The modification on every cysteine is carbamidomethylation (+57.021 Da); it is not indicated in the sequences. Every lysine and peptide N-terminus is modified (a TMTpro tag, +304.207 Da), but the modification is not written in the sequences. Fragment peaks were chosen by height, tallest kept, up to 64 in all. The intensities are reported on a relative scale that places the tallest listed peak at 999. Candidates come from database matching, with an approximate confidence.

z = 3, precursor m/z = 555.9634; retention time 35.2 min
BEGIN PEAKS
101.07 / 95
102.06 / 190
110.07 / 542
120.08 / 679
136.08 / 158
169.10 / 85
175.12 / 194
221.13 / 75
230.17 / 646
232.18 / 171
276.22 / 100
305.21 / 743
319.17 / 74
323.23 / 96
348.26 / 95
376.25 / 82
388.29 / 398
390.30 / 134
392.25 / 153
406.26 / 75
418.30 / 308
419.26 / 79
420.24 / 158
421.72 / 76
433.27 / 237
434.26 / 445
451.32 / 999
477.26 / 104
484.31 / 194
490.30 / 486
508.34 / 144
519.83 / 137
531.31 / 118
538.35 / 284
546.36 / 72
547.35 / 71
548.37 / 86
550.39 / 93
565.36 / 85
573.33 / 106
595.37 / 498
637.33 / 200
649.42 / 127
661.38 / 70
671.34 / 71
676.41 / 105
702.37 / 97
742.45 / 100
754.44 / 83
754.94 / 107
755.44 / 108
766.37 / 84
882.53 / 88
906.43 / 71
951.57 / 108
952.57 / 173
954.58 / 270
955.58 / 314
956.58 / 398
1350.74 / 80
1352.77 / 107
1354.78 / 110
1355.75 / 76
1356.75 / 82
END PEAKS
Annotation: 451.32 (y1) | 538.35 (y2) | 595.37 (y3) | 742.45 (y4) | 433.27 (b1) | 490.30 (b2) | 637.33 (b3) | 766.37 (b4) | 573.33 (b3-CH4SO) | 702.37 (b4-CH4SO) | 906.43 (b6-H2O) | 101.07 (imm(Q)) | 102.06 (imm(E)) | 120.08 (imm(F)) | 305.21 (whole tag)
Top hit: QGM[Oxidation]EGTFGSK
Match probability: 99%
Modifications: oxidation on M3
Formula: C59[13C]14H118N14[15N]4O23S
Calculated monoisotopic mass: 1664.8689 Da
Mass error: -0.3 ppm
Intensity explained: 39%
Precursor neutral mass: 1664.868 Da
Order taken from the database: G5-T6

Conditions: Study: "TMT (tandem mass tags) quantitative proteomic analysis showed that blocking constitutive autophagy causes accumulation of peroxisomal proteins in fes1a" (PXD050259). The sample was obtained from Arabidopsis thaliana. Recorded for this sample: material: seedlings; medium: MS solid medium. The sample was digested using trypsin. Spectra from Q Exactive HF, fragmentation method HCD.